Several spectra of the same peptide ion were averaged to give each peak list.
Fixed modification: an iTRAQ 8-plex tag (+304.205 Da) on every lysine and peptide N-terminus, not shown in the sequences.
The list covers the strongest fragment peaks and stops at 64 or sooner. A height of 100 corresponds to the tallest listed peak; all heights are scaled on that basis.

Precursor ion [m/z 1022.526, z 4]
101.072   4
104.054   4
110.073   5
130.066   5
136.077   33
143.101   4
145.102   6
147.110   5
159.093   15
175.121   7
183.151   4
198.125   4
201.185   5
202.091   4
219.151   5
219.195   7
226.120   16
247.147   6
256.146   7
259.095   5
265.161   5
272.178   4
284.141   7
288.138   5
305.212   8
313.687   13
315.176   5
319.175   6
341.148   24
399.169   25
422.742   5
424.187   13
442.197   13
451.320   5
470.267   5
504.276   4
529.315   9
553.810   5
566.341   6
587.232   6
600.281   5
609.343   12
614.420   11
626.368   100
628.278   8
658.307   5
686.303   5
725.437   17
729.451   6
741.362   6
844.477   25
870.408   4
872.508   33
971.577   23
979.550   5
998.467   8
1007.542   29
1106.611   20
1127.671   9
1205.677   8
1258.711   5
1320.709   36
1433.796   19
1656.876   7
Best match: PLVDDYVVDIPQDTWIEQPWDMGVVFVPPISGR
Estimated confidence: 99%
Formula: C183[13C]7H284N43[15N]O54S
Fragment ions: y1 175.121, y3 319.175, y5 529.315, y5^2+ 265.161, y6 626.368, y6^2+ 313.687, y7 725.437, y8 872.508, y9 971.577, y11 1127.671, y12 1258.711, y15 1656.876, b3 614.420, b4 729.451, b5 844.477, b6 1007.542, b7 1106.611, b8 1205.677, b9 1320.709, b10 1433.796, y6-17 609.343, a6 979.550, internal PQ-28 198.125, internal VF-28 219.151, internal PQ 226.120, internal VF 247.147, internal PW-28 256.146, internal PW 284.141, internal TW 288.138, internal PQD 341.148, internal PWD 399.169, internal PQDT 442.197, internal PWDMG 587.232, internal PQDTW 628.278, internal PWDMGV 686.303, internal PQDTWI 741.362, immonium Q 101.072, immonium M 104.054, immonium Y 136.077, immonium W 159.093, cleaved tag 305.212

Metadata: This sample is of Escherichia coli origin. Fragmentation mode: HCD.